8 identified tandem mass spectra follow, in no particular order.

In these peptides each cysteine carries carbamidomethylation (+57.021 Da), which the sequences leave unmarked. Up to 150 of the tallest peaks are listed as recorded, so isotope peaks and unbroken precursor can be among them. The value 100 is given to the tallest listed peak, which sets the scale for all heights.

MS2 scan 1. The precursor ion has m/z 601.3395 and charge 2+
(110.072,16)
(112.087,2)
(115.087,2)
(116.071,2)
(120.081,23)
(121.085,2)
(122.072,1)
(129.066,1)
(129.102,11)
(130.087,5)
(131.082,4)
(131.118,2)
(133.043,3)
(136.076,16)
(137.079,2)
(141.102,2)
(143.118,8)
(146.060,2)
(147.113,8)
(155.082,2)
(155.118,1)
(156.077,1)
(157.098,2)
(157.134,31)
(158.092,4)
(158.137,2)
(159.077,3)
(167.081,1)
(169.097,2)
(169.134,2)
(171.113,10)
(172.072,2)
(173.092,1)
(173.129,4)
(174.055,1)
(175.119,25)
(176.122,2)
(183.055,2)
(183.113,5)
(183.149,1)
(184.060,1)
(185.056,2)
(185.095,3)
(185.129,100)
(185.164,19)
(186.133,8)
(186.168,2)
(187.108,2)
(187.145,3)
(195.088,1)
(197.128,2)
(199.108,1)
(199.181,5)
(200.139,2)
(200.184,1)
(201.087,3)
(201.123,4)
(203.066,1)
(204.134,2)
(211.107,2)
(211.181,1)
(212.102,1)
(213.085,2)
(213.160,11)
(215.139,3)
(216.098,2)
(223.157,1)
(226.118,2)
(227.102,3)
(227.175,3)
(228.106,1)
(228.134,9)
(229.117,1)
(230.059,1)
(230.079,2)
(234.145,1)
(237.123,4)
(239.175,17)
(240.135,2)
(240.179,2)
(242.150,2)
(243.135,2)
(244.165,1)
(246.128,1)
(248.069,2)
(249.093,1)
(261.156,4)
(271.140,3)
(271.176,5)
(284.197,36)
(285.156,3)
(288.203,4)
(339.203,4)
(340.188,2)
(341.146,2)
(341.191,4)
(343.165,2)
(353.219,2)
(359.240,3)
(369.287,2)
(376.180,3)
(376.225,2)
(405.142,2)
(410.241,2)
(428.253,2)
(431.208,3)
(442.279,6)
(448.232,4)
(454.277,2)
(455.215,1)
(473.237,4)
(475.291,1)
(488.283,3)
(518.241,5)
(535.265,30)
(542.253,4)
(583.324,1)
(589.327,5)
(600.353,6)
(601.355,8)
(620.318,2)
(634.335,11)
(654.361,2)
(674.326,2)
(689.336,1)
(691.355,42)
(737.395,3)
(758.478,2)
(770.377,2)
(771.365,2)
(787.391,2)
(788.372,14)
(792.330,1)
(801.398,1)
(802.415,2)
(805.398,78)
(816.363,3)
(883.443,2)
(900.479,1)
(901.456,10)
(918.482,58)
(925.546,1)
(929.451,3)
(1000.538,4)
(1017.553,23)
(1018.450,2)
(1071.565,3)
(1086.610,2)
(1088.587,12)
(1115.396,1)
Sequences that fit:
* IAVLNGVSCLR (prob. 0.99)
Explained peaks: b2 at 185.129, y7 at 805.398, y8 at 918.482, y6 at 691.355, b3 at 284.197, a2 at 157.134, y4 at 535.265, y1 at 175.119, y9 at 1017.553, VL-CO internal at 185.164, y7-NH3 at 788.372, y10 at 1088.587, y5 at 634.335, VL internal at 213.160, GV-CO internal at 129.102, AV internal at 171.113, y8-NH3 at 901.456, LN internal at 228.134, AV-CO internal at 143.118, b2 M+1 at 186.133, y2-NH3 at 271.176, y4-NH3 at 518.241, y3 at 448.232, y1-NH3 at 158.092, y2 at 288.203, NGV internal at 271.140, LNG internal at 285.156, y3-NH3 at 431.208, immonium C(cam) at 133.043, y10-NH3 at 1071.565, SC internal at 248.069, a2 M+1 at 158.137, LN-CO internal at 200.139, y6-NH3 at 674.326, NG internal at 172.072, VS internal at 187.108, VL-CO internal M+1 at 186.168, VS-H2O internal at 169.097, y7-H2O at 787.391, immonium R-NH3 at 112.087, GV internal at 157.098, y1 M+1 at 176.122, y8-H2O at 900.479, SC-H2O internal at 230.059

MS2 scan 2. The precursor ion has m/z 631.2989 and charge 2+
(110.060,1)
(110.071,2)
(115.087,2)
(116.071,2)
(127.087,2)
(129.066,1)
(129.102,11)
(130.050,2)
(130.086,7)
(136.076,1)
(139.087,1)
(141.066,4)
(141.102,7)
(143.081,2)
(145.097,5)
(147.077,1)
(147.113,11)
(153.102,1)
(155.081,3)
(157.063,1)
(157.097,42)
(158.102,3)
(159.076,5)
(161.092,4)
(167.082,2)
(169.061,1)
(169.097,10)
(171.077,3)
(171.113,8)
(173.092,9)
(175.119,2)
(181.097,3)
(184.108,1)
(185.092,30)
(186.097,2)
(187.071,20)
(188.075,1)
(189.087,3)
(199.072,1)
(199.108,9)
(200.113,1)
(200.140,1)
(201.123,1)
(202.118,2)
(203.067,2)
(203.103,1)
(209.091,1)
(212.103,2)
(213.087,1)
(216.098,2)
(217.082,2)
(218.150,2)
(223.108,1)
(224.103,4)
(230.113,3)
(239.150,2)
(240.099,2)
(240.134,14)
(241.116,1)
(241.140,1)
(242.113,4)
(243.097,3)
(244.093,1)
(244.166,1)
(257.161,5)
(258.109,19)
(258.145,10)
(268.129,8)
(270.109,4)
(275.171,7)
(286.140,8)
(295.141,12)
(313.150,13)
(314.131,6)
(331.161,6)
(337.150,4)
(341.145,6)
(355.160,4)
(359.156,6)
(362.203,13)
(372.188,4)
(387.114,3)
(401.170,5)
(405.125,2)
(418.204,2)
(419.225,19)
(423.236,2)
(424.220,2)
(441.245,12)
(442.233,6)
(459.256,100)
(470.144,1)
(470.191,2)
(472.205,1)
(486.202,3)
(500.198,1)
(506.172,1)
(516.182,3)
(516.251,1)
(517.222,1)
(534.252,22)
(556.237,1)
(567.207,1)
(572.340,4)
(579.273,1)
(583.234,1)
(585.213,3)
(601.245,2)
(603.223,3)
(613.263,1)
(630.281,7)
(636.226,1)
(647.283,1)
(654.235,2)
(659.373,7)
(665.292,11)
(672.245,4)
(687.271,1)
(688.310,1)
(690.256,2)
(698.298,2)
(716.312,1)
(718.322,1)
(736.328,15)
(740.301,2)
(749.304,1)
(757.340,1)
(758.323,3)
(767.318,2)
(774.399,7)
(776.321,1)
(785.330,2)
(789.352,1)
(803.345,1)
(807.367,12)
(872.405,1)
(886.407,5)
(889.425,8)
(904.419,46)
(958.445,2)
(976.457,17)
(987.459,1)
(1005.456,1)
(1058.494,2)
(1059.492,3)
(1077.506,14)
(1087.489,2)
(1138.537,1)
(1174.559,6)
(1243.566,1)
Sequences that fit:
* SPTSDDSIPSQK (prob. 0.99)
Explained peaks: y4 at 459.256, a2 at 157.097, b2 at 185.092, y9 at 976.457, y10 at 1077.506, y3 at 362.203, PSQ internal at 313.150, PSQ-H2O internal at 295.141, y4-H2O at 441.245, y1 at 147.113, y1-H2O at 129.102, a3 at 258.145, PT internal at 199.108, PT-CO internal at 171.113, y8 at 889.425, b3-H2O at 268.129, b3 at 286.140, y6 at 659.373, y7 at 774.399, y2 at 275.171, y1-NH3 at 130.086, y11 at 1174.559, y4-NH3 at 442.233, y2-H2O at 257.161, PTSD internal at 401.170, y5 at 572.340, b4-H2O at 355.160, TS-CO internal at 161.092, b7-H2O at 672.245, b6-H2O at 585.213, PT-H2O internal at 181.097, TS internal at 189.087, b6 at 603.223, TS-H2O internal at 171.077, y10-H2O at 1059.492, a2 M+1 at 158.102, b8-H2O at 785.330, y9-H2O at 958.445, b2-H2O at 167.082, SDDS internal at 405.125, SD internal at 203.067, b7 at 690.256, b2 M+1 at 186.097, SQ internal at 216.098, b5-H2O at 470.191, b8 at 803.345, y11-NH3^2+ at 579.273, SI internal at 201.123, y8-NH3 at 872.405, PT internal M+1 at 200.113

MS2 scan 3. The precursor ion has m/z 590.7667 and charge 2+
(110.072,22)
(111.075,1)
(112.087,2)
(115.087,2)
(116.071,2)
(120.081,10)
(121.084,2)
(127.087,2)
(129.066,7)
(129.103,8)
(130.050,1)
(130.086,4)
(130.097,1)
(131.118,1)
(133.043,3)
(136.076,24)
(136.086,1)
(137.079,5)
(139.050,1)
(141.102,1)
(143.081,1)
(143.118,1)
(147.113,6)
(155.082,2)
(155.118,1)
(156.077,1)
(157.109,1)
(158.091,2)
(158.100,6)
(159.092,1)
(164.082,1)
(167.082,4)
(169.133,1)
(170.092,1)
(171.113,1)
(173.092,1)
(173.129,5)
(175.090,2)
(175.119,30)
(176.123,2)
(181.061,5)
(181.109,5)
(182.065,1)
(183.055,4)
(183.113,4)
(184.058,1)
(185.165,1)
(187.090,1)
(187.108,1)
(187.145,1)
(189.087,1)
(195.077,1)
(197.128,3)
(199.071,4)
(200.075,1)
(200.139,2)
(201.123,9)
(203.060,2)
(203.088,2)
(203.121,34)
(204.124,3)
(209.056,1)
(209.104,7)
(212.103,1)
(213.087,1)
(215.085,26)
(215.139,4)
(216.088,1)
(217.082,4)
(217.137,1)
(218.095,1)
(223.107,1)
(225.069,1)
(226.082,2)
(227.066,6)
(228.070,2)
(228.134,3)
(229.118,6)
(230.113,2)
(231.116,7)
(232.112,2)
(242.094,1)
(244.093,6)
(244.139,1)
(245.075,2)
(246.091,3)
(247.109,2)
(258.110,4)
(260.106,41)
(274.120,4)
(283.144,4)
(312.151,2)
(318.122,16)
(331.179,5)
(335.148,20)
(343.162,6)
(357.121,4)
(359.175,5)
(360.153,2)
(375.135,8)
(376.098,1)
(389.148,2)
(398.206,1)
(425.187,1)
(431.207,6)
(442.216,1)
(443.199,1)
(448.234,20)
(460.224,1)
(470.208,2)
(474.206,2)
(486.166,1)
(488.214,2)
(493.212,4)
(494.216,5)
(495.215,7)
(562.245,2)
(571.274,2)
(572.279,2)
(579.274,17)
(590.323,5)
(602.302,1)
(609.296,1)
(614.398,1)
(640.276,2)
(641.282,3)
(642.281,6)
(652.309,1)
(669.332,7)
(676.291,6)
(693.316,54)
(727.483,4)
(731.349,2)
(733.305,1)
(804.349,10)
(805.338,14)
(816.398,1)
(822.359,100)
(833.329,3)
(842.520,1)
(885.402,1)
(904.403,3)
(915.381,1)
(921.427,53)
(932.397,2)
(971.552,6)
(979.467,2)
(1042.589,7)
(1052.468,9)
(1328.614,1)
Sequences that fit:
* GAMVENMICR (prob. 0.99)
Explained peaks: y6 at 822.359, y5 at 693.316, y7 at 921.427, b3 at 260.106, MV-CO internal at 203.121, y1 at 175.119, y3 at 448.234, y2 at 335.148, y4 at 579.274, y2-NH3 at 318.122, y6-NH3 at 805.338, y6-H2O at 804.349, VE-CO internal at 201.123, y8 at 1052.468, ENM internal at 375.135, MV internal at 231.116, b2 at 129.066, VE internal at 229.118, EN internal at 244.093, y5-NH3 at 676.291, y3-NH3 at 431.207, VEN internal at 343.162, b4 at 359.175, a4 at 331.179, ENM-H2O internal at 357.121, IC internal at 274.120, NM internal at 246.091, y7-NH3 at 904.403, immonium C(cam) at 133.043, MV-CO internal M+1 at 204.124, EN-H2O internal at 226.082, immonium R-NH3 at 112.087, a3 at 232.112, y1 M+1 at 176.123, y1-NH3 at 158.091, b5-H2O at 470.208, y4-NH3 at 562.245, b5 at 488.214, b3-H2O at 242.094, y1-H2O at 157.109, NM-CO internal at 218.095, a5 at 460.224, b7 at 733.305

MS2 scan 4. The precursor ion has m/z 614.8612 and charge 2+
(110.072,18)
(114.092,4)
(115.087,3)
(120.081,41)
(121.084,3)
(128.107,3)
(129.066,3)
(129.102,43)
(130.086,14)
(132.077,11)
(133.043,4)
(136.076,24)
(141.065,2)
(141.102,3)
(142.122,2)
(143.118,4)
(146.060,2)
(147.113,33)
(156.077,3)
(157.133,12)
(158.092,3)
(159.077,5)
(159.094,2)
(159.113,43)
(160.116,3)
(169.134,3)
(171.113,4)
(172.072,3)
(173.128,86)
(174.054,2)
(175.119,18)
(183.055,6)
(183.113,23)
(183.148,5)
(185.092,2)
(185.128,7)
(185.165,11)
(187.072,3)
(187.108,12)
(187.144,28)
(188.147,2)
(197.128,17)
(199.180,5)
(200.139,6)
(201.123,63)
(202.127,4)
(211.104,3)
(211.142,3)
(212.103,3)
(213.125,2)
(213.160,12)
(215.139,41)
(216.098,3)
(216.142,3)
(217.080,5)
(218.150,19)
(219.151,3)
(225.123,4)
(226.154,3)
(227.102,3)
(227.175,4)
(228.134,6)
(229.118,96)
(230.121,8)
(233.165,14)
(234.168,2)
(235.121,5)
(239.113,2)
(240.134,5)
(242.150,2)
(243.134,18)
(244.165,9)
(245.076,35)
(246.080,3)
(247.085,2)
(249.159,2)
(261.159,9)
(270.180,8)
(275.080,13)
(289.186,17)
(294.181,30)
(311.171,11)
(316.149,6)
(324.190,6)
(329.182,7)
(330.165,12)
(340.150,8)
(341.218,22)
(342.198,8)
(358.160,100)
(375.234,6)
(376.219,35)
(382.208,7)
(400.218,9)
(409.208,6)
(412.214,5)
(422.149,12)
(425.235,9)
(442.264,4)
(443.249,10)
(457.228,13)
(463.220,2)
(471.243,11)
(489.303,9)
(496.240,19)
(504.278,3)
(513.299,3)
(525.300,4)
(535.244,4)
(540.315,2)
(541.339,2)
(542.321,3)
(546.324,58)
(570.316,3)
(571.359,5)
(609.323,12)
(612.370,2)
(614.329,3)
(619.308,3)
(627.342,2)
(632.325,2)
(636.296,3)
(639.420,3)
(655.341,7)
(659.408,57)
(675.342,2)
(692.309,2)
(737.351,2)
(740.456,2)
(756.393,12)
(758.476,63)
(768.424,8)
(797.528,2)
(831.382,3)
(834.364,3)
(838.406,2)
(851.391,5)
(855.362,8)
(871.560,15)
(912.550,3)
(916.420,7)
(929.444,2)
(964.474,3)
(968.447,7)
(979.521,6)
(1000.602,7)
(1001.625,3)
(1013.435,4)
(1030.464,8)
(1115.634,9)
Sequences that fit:
* LDEIVLGLSAAK (prob. 0.99)
Explained peaks: b3 at 358.160, b2 at 229.118, y8 at 758.476, a2 at 201.123, y6 at 546.324, y7 at 659.408, y1-H2O at 129.102, y4 at 376.219, y1 at 147.113, y2 at 218.150, y3 at 289.186, y9 at 871.560, y1-NH3 at 130.086, DEIV internal at 457.228, a3 at 330.165, b4 at 471.243, a4 at 443.249, y5 at 489.303, y11 at 1115.634, b2 M+1 at 230.121, b3-H2O at 340.150, VLG internal at 270.180, y10 at 1000.602, GLSA internal at 329.182, y2-H2O at 200.139, a2 M+1 at 202.127, y2 M+1 at 219.151, a5 at 542.321, b5 at 570.316

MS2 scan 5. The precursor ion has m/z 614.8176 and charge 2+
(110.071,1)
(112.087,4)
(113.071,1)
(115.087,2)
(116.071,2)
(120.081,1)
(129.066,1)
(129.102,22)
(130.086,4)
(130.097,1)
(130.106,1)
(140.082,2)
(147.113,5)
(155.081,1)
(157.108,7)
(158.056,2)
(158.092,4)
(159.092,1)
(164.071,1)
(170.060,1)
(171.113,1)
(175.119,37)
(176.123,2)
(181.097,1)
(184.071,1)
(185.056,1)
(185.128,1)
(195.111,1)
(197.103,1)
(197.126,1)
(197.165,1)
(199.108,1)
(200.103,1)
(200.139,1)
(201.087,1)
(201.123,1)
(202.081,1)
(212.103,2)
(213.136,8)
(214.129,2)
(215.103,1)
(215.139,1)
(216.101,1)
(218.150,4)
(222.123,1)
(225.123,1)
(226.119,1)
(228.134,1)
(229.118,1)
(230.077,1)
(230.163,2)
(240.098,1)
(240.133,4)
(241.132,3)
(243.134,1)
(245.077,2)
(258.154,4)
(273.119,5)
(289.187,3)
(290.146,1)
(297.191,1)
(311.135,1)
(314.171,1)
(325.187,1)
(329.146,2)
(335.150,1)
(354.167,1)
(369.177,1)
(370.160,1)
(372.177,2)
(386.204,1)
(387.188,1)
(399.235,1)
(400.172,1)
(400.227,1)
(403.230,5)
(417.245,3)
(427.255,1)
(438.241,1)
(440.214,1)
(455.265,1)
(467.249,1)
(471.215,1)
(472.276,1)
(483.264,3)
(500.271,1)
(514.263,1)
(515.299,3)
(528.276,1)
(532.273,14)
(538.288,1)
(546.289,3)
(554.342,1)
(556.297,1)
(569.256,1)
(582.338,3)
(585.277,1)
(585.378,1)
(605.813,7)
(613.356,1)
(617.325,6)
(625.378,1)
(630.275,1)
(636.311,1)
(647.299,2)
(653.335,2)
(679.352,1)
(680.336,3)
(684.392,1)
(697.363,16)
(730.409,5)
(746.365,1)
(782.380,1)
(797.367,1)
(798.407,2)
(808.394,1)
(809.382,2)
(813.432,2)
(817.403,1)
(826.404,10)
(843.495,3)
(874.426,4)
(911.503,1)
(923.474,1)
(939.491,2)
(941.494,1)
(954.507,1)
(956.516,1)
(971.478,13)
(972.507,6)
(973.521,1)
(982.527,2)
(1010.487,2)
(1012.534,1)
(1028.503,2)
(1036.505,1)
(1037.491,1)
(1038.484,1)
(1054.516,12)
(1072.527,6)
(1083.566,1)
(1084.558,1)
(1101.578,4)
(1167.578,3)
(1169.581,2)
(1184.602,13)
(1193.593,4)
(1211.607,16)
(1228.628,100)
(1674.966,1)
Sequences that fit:
* RTPGAVDEIDR (prob. 0.99)
Explained peaks: precursor at 1228.628, y1 at 175.119, b7 at 697.363, y4 at 532.273, y9 at 971.478, b10 at 1054.516, b8 at 826.404, y1-H2O at 157.108, precursor-H2O^2+ at 605.813, y10 at 1072.527, y3 at 403.230, y2-NH3 at 273.119, y1-NH3 at 158.092, b2 at 258.154, immonium R-NH3 at 112.087, y8 at 874.426, b2-NH3 at 241.132, b7-NH3 at 680.336, b5 at 483.264, b6 at 582.338, a8 at 798.407, y5 at 647.299, a2 at 230.163, b8-NH3 at 809.382, y1 M+1 at 176.123, b9 at 939.491, a6 at 554.342, b10-NH3 at 1037.491, PGAVD internal at 440.214, PGA internal at 226.119, y2 at 290.146, y7 at 817.403, y4-H2O at 514.263, y6 at 746.365, b10-H2O at 1036.505, PGAV internal at 325.187, y3-NH3 at 386.204, b7-H2O at 679.352, b8-H2O at 808.394, PGAVDE internal at 569.256, GAV internal at 228.134, y5-NH3 at 630.275

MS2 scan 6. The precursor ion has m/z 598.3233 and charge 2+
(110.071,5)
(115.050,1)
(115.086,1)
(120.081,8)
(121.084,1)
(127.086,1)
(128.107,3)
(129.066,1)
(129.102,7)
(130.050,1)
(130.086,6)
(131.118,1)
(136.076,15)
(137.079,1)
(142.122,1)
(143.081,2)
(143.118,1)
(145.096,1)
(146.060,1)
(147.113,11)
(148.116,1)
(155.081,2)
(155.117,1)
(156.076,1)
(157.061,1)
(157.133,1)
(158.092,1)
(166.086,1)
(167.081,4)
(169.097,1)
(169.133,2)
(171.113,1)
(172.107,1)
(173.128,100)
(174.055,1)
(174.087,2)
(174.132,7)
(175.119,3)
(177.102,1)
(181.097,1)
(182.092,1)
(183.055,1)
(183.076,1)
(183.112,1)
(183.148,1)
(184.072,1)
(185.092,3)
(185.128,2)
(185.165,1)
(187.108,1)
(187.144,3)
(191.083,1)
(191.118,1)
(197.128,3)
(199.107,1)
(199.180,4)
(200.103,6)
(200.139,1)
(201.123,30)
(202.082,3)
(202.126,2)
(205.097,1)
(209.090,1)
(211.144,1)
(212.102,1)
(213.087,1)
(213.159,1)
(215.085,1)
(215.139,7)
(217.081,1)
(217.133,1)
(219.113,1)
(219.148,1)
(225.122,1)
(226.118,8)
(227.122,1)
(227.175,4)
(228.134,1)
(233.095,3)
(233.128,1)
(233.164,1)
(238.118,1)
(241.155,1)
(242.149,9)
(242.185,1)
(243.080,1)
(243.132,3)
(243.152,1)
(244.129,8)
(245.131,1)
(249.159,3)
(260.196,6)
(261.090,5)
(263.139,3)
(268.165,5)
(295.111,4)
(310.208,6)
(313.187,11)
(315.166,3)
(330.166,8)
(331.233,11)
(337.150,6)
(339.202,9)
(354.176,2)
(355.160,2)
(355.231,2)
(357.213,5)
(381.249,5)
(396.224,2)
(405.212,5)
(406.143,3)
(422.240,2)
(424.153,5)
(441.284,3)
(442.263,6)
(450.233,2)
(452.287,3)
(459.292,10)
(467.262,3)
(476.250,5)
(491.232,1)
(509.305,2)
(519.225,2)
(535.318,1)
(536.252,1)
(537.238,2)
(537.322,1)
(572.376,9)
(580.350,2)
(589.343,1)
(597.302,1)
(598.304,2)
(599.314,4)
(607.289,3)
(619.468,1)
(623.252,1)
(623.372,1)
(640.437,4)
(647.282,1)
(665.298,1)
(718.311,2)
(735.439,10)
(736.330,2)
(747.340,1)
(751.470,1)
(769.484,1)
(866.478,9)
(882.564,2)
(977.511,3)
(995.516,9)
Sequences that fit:
* SLEMYIQALK (prob. 0.99)
Explained peaks: a2 at 173.128, b2 at 201.123, immonium Y at 136.076, IQA internal at 313.187, y1 at 147.113, y3 at 331.233, y6 at 735.439, y4 at 459.292, IQ internal at 242.149, y8 at 995.516, y7 at 866.478, y5 at 572.376, b3 at 330.166, y1-H2O at 129.102, a2 M+1 at 174.132, LE-CO internal at 215.139, QA internal at 200.103, y4-NH3 at 442.263, y1-NH3 at 130.086, y2 at 260.196, YIQ internal at 405.212, EMY internal at 424.153, EM internal at 261.090, YIQA internal at 476.250, MY internal at 295.111, EM-CO internal at 233.095, EMY-H2O internal at 406.143, y4-H2O at 441.284, LE internal at 243.132, y8-H2O at 977.511, b2 M+1 at 202.126, AL internal at 185.128, LEMY internal at 537.238, AL-CO internal at 157.133, LE-H2O internal at 225.122, b2-H2O at 183.112, QA-CO internal at 172.107, immonium Y M+1 at 137.079, y2-H2O at 242.185, MYIQ internal at 536.252, EM-H2O internal at 243.080, y1 M+1 at 148.116

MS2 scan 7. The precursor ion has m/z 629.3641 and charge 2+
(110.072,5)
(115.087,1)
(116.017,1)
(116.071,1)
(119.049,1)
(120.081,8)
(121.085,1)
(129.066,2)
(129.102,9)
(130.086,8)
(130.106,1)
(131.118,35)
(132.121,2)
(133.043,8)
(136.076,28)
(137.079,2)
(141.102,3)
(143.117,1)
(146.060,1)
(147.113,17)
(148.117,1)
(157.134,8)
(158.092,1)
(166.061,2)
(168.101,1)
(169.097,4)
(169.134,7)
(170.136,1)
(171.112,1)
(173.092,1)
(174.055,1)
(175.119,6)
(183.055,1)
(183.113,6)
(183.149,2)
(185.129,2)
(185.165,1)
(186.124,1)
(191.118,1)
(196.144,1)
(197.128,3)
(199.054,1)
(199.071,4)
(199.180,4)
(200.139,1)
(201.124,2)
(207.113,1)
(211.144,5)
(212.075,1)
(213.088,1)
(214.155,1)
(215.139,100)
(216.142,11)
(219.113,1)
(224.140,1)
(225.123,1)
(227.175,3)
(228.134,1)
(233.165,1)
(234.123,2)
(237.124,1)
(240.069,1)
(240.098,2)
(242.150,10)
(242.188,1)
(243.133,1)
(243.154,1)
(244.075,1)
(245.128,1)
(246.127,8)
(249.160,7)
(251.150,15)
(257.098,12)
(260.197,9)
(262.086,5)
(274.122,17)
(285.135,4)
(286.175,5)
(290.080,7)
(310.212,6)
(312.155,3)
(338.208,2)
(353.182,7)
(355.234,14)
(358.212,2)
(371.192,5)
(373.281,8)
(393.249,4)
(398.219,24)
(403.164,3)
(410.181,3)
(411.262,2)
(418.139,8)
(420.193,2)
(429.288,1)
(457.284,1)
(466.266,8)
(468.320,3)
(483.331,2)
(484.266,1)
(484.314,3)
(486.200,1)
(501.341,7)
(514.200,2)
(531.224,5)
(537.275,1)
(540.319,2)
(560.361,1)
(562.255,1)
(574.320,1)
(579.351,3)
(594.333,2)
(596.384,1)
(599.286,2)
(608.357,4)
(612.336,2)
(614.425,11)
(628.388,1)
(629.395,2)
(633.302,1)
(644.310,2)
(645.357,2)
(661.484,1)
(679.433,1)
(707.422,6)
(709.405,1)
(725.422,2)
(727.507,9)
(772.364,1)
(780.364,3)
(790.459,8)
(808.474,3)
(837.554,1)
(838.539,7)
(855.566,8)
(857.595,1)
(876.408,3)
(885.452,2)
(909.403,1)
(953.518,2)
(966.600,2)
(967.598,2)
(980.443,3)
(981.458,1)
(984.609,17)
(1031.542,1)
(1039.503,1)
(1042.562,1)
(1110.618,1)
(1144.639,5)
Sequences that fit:
* LCEQLLQLLK (prob. 0.99)
Explained peaks: y1 at 147.113, b2 at 274.122, y8 at 984.609, QLL internal at 355.234, y5 at 614.425, y1-H2O at 129.102, y2 at 260.197, y6 at 727.507, y1-NH3 at 130.086, immonium C(cam) at 133.043, y7 at 855.566, CEQ internal at 418.139, y3 at 373.281, a2 at 246.127, EQL-H2O internal at 353.182, y4 at 501.341, y7-NH3 at 838.539, y9 at 1144.639, EQL internal at 371.192, b4 at 531.224, LLQL internal at 468.320, b3 at 403.164, y4-NH3 at 484.314, b5 at 644.310, y4-H2O at 483.331, y8-H2O M+1 at 967.598, y8-H2O at 966.600, b4-NH3 at 514.200, b7 at 885.452, y2-H2O at 242.188, y1-H2O M+1 at 130.106, y1 M+1 at 148.117

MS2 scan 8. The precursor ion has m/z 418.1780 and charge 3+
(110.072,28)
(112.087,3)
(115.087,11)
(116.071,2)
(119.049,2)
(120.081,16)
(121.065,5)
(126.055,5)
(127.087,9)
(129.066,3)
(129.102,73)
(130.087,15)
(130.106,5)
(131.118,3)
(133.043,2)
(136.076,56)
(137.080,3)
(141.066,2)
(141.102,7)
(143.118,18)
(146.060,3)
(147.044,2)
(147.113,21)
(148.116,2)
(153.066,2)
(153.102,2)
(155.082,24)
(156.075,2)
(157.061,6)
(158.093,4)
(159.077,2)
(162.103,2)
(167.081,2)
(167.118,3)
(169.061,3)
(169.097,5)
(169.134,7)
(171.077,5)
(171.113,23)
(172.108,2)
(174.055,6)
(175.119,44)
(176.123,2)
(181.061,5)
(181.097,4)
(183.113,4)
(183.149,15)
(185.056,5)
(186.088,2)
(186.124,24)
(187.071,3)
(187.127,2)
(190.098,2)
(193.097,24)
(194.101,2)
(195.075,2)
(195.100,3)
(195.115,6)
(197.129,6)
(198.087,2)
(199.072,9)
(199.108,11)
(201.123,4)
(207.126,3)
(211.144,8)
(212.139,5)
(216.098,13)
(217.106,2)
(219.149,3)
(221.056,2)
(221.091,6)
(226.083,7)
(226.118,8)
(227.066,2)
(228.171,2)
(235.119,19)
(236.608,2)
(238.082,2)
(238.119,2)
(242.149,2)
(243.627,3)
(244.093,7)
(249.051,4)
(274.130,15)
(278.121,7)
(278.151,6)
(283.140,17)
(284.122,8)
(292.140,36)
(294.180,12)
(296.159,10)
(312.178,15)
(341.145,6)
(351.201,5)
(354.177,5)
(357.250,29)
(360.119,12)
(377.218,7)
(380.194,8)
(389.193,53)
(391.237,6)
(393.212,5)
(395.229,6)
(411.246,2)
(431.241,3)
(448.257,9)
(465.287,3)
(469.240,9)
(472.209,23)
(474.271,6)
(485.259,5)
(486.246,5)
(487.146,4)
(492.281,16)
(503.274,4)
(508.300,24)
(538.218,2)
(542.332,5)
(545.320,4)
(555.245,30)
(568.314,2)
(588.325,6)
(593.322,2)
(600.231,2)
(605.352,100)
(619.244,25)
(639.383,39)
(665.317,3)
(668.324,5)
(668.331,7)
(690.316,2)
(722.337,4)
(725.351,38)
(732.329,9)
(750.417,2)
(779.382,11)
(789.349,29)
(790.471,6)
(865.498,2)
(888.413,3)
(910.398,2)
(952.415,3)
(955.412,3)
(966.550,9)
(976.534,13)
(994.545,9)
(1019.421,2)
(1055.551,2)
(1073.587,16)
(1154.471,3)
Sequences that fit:
* NEGYGLM[Oxidation]CHR (prob. 0.99)
Explained peaks: immonium Y at 136.076, y1 at 175.119, y6-CH4SO at 725.351, y4-CH4SO at 555.245, y6 at 789.349, immonium H at 110.072, y4 at 619.244, y3 at 472.209, y2 at 312.178, a2 at 216.098, y5 at 732.329, b2 at 244.093, b2-H2O at 226.083, y5-CH4SO at 668.331, y1-NH3 at 158.093, immonium Y M+1 at 137.080, immonium R-NH3 at 112.087, y7-CH4SO at 888.413, y7 at 952.415, b2-NH3 at 227.066, y1 M+1 at 176.123, immonium C(cam) at 133.043, y3^2+ at 236.608

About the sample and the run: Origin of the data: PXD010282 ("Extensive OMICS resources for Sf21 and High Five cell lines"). Species in the dataset: Spodoptera frugiperda and Trichoplusia ni. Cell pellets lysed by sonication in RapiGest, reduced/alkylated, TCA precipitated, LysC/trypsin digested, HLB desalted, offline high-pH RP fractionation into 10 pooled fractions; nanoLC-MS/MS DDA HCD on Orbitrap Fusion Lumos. Digestion was done with trypsin. Peaks come from MaxQuant's processed lists, in which most multiply charged fragments are given as 1+.